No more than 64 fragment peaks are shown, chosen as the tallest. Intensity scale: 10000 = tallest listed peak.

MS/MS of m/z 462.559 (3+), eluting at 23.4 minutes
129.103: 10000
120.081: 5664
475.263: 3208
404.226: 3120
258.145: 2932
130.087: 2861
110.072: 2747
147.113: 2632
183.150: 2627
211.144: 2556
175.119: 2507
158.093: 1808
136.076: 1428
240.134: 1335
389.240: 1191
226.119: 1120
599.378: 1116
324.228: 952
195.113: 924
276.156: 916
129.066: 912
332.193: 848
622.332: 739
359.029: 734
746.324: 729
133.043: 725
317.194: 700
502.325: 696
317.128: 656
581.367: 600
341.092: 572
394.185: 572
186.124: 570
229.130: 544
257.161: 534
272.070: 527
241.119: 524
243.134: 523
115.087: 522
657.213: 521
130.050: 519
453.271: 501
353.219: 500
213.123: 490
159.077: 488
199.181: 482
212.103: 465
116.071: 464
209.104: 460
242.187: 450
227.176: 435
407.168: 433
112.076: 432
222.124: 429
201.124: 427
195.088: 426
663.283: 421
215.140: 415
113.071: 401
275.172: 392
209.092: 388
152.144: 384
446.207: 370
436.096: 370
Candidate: NAAHGPDTFASAAR (high, 99%)
PTMs: none
Elemental formula: C58H88N20O20
Calculated mass: 1384.6484 Da
Explained intensity: 31%
Backbone bonds with an ion: 7 of 13
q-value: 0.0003
Protein: Nucleoside diphosphate kinase homolog 7 (Nme7, Q9QXL8)
Precursor neutral mass: 1384.655 Da
Explained peaks:
129.103: 10000 n/a
120.081: 5664 immonium F
475.263: 3208 y5
404.226: 3120 y4
258.145: 2932 n/a
130.087: 2861 n/a
110.072: 2747 immonium H
147.113: 2632 n/a
183.150: 2627 n/a
211.144: 2556 n/a
175.119: 2507 y1
158.093: 1808 a2
136.076: 1428 n/a
240.134: 1335 n/a
389.240: 1191 n/a
226.119: 1120 n/a
599.378: 1116 n/a
324.228: 952 n/a
195.113: 924 n/a
276.156: 916 n/a
129.066: 912 n/a
332.193: 848 n/a
622.332: 739 y6
359.029: 734 n/a
746.324: 729 b8-H2O
133.043: 725 n/a
317.194: 700 y3
502.325: 696 n/a
317.128: 656 n/a
581.367: 600 n/a
341.092: 572 n/a
394.185: 572 b4
186.124: 570 n/a
229.130: 544 a3
257.161: 534 n/a
272.070: 527 n/a
241.119: 524 n/a
243.134: 523 n/a
115.087: 522 n/a
657.213: 521 n/a
130.050: 519 n/a
453.271: 501 n/a
353.219: 500 n/a
213.123: 490 n/a
159.077: 488 n/a
199.181: 482 n/a
212.103: 465 n/a
116.071: 464 n/a
209.104: 460 n/a
242.187: 450 n/a
227.176: 435 n/a
407.168: 433 int HGPD
112.076: 432 n/a
222.124: 429 n/a
201.124: 427 n/a
195.088: 426 n/a
663.283: 421 b7
215.140: 415 n/a
113.071: 401 n/a
275.172: 392 n/a
209.092: 388 n/a
152.144: 384 n/a
446.207: 370 n/a
436.096: 370 n/a

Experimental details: The origin of the sample is Mus musculus. The sample: strain: C57BL/6J; material: isolated lung alveolar type 2 cells; genotype: Sftpc I73T knock-in (I73T/CreERT). The digesting enzyme was trypsin. Peptides were fragmented with HCD and the spectra were recorded on Q Exactive HF.